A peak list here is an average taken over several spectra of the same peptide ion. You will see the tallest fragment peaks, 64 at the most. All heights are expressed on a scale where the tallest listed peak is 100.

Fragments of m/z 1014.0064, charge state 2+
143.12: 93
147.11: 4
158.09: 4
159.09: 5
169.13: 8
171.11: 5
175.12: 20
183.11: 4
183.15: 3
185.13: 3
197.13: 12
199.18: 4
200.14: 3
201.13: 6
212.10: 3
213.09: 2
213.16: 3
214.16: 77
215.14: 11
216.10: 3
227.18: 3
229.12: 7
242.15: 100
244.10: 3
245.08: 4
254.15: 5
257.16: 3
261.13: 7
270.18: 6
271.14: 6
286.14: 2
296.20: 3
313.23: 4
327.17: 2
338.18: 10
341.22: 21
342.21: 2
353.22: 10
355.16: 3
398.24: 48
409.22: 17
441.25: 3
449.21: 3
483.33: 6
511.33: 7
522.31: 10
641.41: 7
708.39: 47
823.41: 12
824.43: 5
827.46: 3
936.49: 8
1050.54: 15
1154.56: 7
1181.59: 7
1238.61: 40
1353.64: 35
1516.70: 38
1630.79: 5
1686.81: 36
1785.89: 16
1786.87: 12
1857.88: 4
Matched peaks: 143.12 -> a1 | 158.09 -> y1-NH3 | 159.09 -> imm. W | 171.11 -> b1 | 175.12 -> y1 | 185.13 -> internal LA | 201.13 -> internal LD-CO | 214.16 -> a2 | 229.12 -> internal LD | 242.15 -> b2 | 270.18 -> internal VGL | 313.23 -> a3 | 338.18 -> y2 | 341.22 -> b3 | 398.24 -> b4 | 409.22 -> y3 | 449.21 -> internal GLYD | 483.33 -> a5 | 511.33 -> b5 | 522.31 -> y4 | 708.39 -> y5 | 823.41 -> y6 | 936.49 -> y7 | 1050.54 -> y8 | 1181.59 -> y9 | 1238.61 -> y10 | 1353.64 -> y11 | 1516.70 -> y12 | 1686.81 -> y14 | 1785.89 -> y15 | 1786.87 -> y15 isotope
Leading candidate: [Carbamidomethyl]-LAVGLYDGMNLDWLAYR
Confidence: near certain, 99%
Mods: carbamidomethylation on the N-terminus | Molecular formula: C93H139N23O26S | Calculated monoisotopic mass: 2025.9982 Da | Intensity explained: 83% | Protein match: Tryptophanase (tnaA, P0A853) | Protein positions: 318-334 | Protein's organism: Escherichia coli | Order not shown by the fragments: none

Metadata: The sample was taken from Escherichia coli. Which fragmentation method? HCD.